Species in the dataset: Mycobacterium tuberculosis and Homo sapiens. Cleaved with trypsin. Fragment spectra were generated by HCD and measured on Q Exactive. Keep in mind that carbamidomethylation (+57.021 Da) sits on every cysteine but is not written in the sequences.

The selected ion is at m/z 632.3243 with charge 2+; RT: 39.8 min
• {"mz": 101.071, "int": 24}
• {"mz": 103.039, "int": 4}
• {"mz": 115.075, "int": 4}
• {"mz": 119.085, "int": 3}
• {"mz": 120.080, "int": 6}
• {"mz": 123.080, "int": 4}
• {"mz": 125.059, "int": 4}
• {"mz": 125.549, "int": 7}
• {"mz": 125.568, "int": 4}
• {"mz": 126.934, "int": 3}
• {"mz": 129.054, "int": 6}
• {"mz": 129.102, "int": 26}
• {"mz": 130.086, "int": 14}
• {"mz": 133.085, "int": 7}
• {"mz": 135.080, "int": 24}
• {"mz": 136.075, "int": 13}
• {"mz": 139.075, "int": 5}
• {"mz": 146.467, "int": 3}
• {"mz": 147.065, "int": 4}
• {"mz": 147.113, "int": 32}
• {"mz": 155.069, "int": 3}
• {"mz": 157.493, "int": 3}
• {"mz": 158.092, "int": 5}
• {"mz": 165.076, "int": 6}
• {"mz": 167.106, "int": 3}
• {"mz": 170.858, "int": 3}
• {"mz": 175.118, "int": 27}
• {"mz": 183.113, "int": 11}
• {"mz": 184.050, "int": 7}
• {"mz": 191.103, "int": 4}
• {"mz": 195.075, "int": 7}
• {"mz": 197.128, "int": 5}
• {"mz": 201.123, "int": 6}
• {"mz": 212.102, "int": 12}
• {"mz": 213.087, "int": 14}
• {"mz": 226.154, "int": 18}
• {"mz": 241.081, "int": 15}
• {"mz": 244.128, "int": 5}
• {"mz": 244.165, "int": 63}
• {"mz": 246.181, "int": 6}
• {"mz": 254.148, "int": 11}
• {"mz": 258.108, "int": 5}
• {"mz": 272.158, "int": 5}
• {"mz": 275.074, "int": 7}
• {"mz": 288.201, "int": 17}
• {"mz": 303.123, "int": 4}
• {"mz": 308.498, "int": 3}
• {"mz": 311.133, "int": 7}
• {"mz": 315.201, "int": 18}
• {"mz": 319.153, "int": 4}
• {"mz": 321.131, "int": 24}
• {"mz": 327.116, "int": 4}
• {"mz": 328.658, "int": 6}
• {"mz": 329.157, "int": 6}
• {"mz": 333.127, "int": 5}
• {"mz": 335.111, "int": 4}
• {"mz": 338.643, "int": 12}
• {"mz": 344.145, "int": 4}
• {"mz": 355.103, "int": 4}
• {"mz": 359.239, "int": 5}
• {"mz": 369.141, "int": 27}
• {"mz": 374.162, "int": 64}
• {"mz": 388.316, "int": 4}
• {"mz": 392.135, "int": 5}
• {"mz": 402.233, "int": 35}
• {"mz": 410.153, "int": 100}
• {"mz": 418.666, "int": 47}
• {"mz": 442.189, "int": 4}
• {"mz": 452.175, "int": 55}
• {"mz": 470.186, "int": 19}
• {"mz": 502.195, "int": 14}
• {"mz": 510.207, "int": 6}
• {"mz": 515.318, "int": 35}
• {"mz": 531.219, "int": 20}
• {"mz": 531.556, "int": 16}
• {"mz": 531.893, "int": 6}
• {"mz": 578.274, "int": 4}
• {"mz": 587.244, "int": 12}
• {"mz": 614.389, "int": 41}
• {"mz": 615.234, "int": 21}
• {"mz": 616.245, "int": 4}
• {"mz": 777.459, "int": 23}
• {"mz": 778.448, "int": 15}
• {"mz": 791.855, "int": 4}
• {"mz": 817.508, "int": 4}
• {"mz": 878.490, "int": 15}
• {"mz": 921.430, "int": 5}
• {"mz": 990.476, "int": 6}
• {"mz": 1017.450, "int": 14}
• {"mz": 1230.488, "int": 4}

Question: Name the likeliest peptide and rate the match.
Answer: QEQTYVISAPK (90%)

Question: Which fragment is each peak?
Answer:
mz,ion
101.07,a1
129.10,y1-H2O
130.09,y1-NH3
136.08,immonium Y
147.11,y1
226.15,y2-H2O
241.08,b2-NH3
244.17,y2
254.15,internal-ISA-H2O
258.11,b2
272.16,internal-ISA
315.20,y3
369.14,b3-NH3
402.23,y4
470.19,b4-NH3
515.32,y5
614.39,y6
878.49,y8

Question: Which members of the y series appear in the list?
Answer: y1, y2, y3, y4, y5, y6 and y8.

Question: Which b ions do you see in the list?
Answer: b2.

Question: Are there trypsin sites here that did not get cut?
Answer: Zero.